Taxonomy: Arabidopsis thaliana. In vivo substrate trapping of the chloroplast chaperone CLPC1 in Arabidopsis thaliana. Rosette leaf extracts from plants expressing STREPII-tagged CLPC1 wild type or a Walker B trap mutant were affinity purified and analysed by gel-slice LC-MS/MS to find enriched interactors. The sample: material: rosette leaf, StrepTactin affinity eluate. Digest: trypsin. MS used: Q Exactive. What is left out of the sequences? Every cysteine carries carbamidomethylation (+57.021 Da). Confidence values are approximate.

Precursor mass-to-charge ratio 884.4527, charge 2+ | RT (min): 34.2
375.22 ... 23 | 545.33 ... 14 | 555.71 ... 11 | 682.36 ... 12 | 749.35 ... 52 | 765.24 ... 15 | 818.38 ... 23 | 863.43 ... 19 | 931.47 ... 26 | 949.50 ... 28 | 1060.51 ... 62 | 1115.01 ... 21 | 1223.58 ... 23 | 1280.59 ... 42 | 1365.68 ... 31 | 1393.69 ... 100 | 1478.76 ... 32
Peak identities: 375.22: y3, 545.33: y5, 818.38: b7, 931.47: b8, 1060.51: b9, 1223.58: b10, 1280.59: b11, 1365.68: a12, 1393.69: b12
Rank 1: RFNAEEAIEYGLIDK, high
Modified residues: none
Formula: C79H122N20O26
Precursor mass error: +3.9 ppm
Matched intensity: 64%
Backbone bonds with an ion: 6 of 14
Neutral mass: 1766.891 Da
Order not shown by the fragments: R1-A7, I13-K15